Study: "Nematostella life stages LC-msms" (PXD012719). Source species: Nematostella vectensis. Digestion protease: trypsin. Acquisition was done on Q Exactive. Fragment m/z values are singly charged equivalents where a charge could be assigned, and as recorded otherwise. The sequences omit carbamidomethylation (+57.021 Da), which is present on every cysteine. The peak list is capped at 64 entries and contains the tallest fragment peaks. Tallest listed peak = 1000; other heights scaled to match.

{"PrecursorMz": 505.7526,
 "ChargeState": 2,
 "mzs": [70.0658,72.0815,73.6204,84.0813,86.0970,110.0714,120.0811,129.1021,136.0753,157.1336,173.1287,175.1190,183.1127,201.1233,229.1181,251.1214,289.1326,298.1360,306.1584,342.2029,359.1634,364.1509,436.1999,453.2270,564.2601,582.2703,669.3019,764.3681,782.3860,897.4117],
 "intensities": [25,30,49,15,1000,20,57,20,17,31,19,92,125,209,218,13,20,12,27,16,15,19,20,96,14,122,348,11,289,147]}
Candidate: LDLSEFMR
Match probability: 0.99
Molecular formula: C44H71N11O14S | Theoretical neutral mass: 1009.4903 Da | Observed mass: 1009.491 Da | Order taken from the database: none
Fragment assignments:
- imm. L/I, 86.0970
- imm. F, 120.0811
- y1, 175.1190
- a2, 201.1233
- b2, 229.1181
- y2-NH3, 289.1326
- y2, 306.1584
- b3, 342.2029
- internal-SEF, 364.1509
- y3-NH3, 436.1999
- y3, 453.2270
- y4-H2O, 564.2601
- y4, 582.2703
- y5, 669.3019
- y6-H2O, 764.3681
- y6, 782.3860
- y7, 897.4117